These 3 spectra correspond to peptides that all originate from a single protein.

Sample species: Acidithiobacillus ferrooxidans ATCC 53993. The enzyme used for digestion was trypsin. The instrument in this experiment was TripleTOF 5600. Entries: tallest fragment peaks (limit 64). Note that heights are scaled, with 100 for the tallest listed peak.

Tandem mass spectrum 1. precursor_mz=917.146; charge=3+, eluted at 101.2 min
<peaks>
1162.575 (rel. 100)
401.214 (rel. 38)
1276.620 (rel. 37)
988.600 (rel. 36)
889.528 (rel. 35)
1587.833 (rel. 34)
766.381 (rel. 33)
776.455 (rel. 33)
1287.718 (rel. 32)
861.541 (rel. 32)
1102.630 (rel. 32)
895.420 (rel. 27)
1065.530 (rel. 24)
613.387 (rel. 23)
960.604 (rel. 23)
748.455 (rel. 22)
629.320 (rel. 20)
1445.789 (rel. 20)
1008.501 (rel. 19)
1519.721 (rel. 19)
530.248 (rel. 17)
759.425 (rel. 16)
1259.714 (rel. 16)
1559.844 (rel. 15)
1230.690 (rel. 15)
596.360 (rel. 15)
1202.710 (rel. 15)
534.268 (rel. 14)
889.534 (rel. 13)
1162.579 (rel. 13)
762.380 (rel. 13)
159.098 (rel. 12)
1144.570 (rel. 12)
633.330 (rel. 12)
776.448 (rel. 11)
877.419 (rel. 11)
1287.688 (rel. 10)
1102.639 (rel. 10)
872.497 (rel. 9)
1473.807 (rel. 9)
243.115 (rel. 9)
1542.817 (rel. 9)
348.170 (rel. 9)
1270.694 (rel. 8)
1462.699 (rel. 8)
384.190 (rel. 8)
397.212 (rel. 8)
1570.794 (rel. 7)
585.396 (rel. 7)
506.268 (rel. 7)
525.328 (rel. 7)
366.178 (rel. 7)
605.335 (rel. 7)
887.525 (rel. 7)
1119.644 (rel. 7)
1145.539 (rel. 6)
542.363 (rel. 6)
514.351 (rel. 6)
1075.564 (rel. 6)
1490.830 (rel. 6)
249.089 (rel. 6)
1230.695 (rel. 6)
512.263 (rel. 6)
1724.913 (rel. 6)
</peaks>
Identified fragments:
401.214,y3
1276.620,y11
988.600,b7
1587.833,b12
766.381,y6
776.455,b5
1287.718,b10
861.541,a6
895.420,y7
1065.530,y9
613.387,b4
960.604,a7
748.455,a5
629.320,y5
1008.501,y8
1519.721,y13
530.248,y4
759.425,b5-NH3
1559.844,a12
596.360,b4-NH3
1202.710,a9
534.268,int(PGIEH)
889.534,b6
1162.579,y10
1144.570,y10-H2O
633.330,int(PGIEHV)
877.419,y7-H2O
1102.639,b8
872.497,b6-NH3
1473.807,b11
1270.694,b10-NH3
1462.699,y12
384.190,y3-NH3
1570.794,b12-NH3
525.328,b3-NH3
366.178,int(EHV)
1145.539,y10-NH3
514.351,a3
1230.695,b9
1724.913,b14-NH3
What it could be:
1. [iTRAQ4plex]-RQIAYLVNQGWNPGIEHVEPER (confidence 0.99)

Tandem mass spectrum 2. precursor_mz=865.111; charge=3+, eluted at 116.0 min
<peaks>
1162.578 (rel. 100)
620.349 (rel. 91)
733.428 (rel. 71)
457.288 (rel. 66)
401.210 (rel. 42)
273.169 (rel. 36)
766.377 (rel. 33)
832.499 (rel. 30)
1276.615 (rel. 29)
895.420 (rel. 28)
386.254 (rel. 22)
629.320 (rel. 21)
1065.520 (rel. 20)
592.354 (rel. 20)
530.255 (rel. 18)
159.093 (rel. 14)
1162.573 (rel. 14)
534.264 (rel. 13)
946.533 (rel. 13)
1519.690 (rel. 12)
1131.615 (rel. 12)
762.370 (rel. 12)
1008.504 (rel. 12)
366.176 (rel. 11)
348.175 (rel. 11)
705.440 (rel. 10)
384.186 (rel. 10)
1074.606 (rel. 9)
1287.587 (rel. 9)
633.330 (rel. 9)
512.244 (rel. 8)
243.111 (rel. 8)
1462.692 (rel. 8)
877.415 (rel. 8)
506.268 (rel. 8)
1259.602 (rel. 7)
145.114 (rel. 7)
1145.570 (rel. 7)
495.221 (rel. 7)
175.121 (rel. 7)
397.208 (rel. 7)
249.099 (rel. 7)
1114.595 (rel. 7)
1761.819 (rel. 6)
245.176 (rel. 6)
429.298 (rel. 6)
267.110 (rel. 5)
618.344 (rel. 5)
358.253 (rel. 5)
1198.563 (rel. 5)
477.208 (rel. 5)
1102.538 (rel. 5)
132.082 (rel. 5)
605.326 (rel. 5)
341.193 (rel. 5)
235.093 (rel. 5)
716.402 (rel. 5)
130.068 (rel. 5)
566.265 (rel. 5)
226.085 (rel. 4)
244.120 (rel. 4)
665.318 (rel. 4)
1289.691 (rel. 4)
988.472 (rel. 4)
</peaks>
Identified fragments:
1162.578,y10
620.349,b4
733.428,b5
457.288,b3
401.210,y3
273.169,b1
766.377,y6
832.499,b6
1276.615,y11
895.420,y7
386.254,b2
629.320,y5
1065.520,y9
592.354,a4
530.255,y4
159.093,imm(W)
534.264,int(PGIEH)
946.533,b7
1519.690,y13
1131.615,b9
1008.504,y8
366.176,int(EHV)
705.440,a5
384.186,y3-NH3
1074.606,b8
633.330,int(PGIEHV)
512.244,y4-H2O
1462.692,y12
877.415,y7-H2O
1259.602,y11-NH3
1145.570,b19++
175.121,y1
397.208,int(PGIE)
1114.595,b9-NH3
1761.819,y15
245.176,a1
429.298,a3
358.253,a2
716.402,b5-NH3
What it could be:
1. [iTRAQ4plex]-QIAYLVNQGWNPGIEHVEPER (confidence 0.99)

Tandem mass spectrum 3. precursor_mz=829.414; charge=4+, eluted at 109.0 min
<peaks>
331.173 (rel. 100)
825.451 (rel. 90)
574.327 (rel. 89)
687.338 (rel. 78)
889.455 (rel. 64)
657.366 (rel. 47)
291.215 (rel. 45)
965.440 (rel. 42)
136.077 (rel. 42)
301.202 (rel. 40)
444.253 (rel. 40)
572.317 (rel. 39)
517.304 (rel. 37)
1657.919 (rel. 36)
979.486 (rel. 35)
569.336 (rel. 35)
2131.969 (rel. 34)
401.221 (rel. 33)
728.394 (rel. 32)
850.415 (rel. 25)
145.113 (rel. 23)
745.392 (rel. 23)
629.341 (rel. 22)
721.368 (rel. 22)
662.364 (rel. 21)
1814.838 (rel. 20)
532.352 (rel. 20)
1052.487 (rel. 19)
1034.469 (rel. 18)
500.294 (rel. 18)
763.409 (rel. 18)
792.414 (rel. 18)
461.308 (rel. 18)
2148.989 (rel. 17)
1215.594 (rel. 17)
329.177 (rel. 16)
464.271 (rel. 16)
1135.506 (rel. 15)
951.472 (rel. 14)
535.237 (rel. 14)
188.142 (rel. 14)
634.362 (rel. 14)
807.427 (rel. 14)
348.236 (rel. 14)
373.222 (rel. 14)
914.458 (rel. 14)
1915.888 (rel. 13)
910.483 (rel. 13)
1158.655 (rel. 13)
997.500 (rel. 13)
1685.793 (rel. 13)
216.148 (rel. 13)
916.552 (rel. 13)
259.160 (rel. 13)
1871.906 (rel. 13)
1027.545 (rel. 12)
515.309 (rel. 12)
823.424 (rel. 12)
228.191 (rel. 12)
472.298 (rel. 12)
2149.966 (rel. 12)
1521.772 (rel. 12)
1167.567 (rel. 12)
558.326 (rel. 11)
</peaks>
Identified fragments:
331.173,b2
574.327,y4
687.338,b5
889.455,y7
657.366,y5-CH4SO
291.215,y1
965.440,b7
136.077,imm(Y)
444.253,b3
572.317,b4
517.304,y3
2131.969,b16-H2O
850.415,b6
721.368,y5
662.364,int(PK[iTRAQ4plex]YE)
1814.838,b13
1034.469,b8-H2O
763.409,int(PK[iTRAQ4plex]YET)
792.414,y6
1135.506,b9-H2O
1915.888,b14
910.483,int(PK[iTRAQ4plex]YETF)
1685.793,b12
216.148,b1
259.160,y3++
What it could be:
1. [iTRAQ4plex]-ADIQDYDSTPK[iTRAQ4plex]YETFSYLPAM[Oxidation]GPEK[iTRAQ4plex] (confidence 0.99)

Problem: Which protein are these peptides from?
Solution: Ribulose bisphosphate carboxylase small subunit (cbbS-2, B7JB29).

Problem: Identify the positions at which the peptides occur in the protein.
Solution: ADIQDYDSTPKYETFSYLPAMGPEK (2-26), RQIAYLVNQGWNPGIEHVEPER (29-50), QIAYLVNQGWNPGIEHVEPER (30-50).

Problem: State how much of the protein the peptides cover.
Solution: Together they cover 47 out of 110 residues (43%).